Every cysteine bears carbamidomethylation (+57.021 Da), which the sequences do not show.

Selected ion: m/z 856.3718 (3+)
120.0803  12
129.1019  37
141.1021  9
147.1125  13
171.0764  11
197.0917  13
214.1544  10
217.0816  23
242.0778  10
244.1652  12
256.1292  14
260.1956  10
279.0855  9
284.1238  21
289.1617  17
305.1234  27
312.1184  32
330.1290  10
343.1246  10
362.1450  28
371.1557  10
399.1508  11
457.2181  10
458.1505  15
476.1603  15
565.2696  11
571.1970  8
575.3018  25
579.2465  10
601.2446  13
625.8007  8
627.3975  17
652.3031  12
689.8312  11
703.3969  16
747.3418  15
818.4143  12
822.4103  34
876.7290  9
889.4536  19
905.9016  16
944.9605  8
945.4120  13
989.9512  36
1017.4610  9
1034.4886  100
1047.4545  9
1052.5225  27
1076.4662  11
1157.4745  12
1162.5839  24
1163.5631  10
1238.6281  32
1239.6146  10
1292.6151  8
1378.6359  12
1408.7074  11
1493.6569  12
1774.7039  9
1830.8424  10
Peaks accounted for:
- 289.16: y2 +NR
- 565.27: y4 +FE
- 652.30: y5 +S
- 822.41: y7 +GI
- 1034.49: y9 +PD
- 1162.58: y10 +K
- 1378.64: y12 +SE
- 689.83: y12²⁺
- 1493.66: y13 +D
- 747.34: y13²⁺
- 905.90: y16²⁺ +STE
- 989.95: y18²⁺ +PA
- 1047.45: y19²⁺ +D
- 330.13: b3 +(ac)-ATD
- 1017.46: y9-NH3
- 197.09: b2-H2O
- 312.12: b3-H2O
- 399.15: b4-H2O
- 571.20: b6-H2O
- 217.08: internal TD
- 256.13: internal PAS
- 284.12: internal DPA
- 371.16: internal DPAS
- 601.24: internal PASTED
- 120.08: imm(F)
Matches:
1) (ac)-ATDSGDPASTEDSEKPDGISFENR | confident, 99%
Molecular formula: C104H159N29O47 | Precursor error: -0.3 ppm | Bonds covered: 12 of 23 | Precursor neutral mass: 2566.094 Da

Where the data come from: Species sampled: Homo sapiens. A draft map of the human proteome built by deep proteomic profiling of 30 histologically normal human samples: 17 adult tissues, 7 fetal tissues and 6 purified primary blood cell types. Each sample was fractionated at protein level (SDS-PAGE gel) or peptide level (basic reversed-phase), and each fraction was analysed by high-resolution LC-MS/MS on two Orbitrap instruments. Sample details: clinical group: histologically normal; time: adult; material: testis; extract: basic reversed-phase peptide fractionation; method: basic reversed-phase fractionation, LTQ Orbitrap Elite; fraction: 14. The protease here was trypsin. Ion dissociation was performed by HCD.